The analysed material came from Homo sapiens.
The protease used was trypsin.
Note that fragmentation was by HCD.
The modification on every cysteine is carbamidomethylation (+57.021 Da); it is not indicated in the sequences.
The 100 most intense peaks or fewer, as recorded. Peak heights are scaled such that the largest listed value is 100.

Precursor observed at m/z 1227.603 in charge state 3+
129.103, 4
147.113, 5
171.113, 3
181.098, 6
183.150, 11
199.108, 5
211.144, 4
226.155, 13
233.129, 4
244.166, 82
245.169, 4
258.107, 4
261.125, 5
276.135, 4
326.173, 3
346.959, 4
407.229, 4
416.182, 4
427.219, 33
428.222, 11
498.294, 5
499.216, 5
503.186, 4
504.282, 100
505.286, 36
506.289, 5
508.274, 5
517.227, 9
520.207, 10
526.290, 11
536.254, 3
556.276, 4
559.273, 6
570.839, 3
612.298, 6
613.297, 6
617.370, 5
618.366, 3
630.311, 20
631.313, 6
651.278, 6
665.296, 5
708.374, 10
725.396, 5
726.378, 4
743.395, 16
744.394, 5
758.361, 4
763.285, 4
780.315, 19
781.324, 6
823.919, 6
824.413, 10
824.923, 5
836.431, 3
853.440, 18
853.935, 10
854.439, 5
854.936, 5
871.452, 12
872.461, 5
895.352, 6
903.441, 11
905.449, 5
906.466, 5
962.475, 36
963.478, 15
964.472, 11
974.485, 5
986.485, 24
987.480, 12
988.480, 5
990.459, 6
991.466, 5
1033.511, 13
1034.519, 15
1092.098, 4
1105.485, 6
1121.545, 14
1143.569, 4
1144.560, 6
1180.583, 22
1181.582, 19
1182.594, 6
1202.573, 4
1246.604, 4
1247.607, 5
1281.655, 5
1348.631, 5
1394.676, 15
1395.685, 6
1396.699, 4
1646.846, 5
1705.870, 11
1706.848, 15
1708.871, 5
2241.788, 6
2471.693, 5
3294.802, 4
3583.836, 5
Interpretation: ITSEQALQDPYFQEDPLPTLDVFAGCQIPYPK
ID confidence: confident
Theoretical neutral mass: 3679.7756 Da; Explained intensity: 76%; From protein: Cyclin-dependent kinase 19 (CDK19, Q9BWU1); Residues: 324-355; Neutral mass: 3679.787 Da
Peak labels:
147.113  y1
244.166  y2
407.229  y3
504.282  y4
617.370  y5
905.449  y7
962.475  y8
1033.511  y9
1180.583  y10
1394.676  y12
1705.870  y15
853.440  y15(2+)
1144.560  y20(2+)
559.273  b5
630.311  b6
743.395  b7
871.452  b8
986.485  b9
1246.604  b11
129.103  y1-18
226.155  y2-18
612.298  b6-18
725.396  b7-18
726.378  b7-17
171.113  internal-PT-28
181.098  internal-PT-18
183.150  internal-PL-28
199.108  internal-PT
211.144  internal-PL
233.129  internal-PY-28
258.107  internal-EQ
261.125  internal-PY
276.135  internal-FQ
326.173  internal-DPL
427.219  internal-PTLD
520.207  internal-FQED
526.290  internal-PTLDV
536.254  internal-PYFQ
665.296  internal-PYFQE
780.315  internal-PYFQED
245.169  y2+i
428.222  internal-PTLD+i
505.286  y4+i
506.289  y4+2i
631.313  b6+i
744.394  b7+i
781.324  internal-PYFQED+i
853.935  y15(2+)+i
854.439  y15(2+)+2i
854.936  y15(2+)+3i
872.461  b8+i
963.478  y8+i
987.480  b9+i
988.480  b9+2i
1034.519  y9+i
1181.582  y10+i
1182.594  y10+2i
1247.607  b11+i
1395.685  y12+i
1396.699  y12+2i